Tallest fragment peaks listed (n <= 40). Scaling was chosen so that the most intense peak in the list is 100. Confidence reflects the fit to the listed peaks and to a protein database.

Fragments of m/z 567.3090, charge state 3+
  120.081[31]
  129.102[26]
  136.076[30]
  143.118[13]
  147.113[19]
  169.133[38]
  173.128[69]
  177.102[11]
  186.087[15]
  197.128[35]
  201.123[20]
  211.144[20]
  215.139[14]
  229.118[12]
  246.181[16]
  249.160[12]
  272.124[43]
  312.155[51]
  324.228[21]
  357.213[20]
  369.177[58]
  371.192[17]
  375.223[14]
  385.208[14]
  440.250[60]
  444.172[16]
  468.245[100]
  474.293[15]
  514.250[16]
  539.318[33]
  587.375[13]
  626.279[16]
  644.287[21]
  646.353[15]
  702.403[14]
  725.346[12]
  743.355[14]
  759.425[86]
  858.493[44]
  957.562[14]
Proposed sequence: SINAEEVVVGDLVEVK
P(correct): 99%
Mods: none
Formula: C74H126N18O27
Calculated mass: 1698.9040 Da
Matched intensity: 55%
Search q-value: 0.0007
Organism: Bos taurus
Residues whose order the peaks leave open: S1-I2, N3-E6
What each peak is: 129.10 is y1-H2O, 147.11 is y1, 173.13 is a2, 186.09 is int(NA), 201.12 is b2, 229.12 is int(EV), 246.18 is y2, 272.12 is int(VGD), 357.21 is y3-H2O, 369.18 is b4-NH3, 371.19 is int(VVGD), 375.22 is y3, 385.21 is int(VGDL), 444.17 is int(NAEE), 474.29 is y4, 587.38 is y5, 626.28 is b6-H2O, 644.29 is b6, 702.40 is y6, 725.35 is b7-H2O, 743.36 is b7, 759.43 is y7, 858.49 is y8, 957.56 is y9

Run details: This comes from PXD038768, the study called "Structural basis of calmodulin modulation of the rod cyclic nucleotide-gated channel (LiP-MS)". Sampled organism(s): Bos taurus. The digesting enzyme was trypsin. Data were collected with HCD fragmentation on Orbitrap Exploris 480.